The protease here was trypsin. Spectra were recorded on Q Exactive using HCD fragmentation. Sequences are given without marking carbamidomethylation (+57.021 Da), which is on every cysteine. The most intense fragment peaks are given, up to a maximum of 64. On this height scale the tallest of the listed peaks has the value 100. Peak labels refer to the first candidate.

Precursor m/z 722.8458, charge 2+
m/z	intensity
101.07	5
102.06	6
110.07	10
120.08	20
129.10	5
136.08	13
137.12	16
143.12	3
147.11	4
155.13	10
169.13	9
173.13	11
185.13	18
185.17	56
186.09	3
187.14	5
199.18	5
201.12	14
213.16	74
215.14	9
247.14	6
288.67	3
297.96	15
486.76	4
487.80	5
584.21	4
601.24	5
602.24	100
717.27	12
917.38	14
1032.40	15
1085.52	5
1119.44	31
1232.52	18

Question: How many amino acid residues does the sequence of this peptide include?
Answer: The peptide has 12 residues.

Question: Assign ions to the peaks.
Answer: y_1 +R[Label:13C(6)15N(4)] at 185.13 | y_4 +PCC at 602.24 | y_5 +D at 717.27 | y_7 +SL at 917.38 | y_8 +D at 1032.40 | y_9 +S at 1119.44 | y_10 +I at 1232.52 | b_2 +VL at 213.16 | a_2 at 185.17 | int. IS-CO at 173.13 | int. IS at 201.12

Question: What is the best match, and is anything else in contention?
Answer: VLISDSLDPCCR[Label:13C(6)15N(4)]
Est. probability: 99%
Not ruled out: nothing close

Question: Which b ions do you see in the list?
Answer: b2.

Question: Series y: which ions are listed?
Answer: y1, y4, y5, y7, y8, y9 and y10.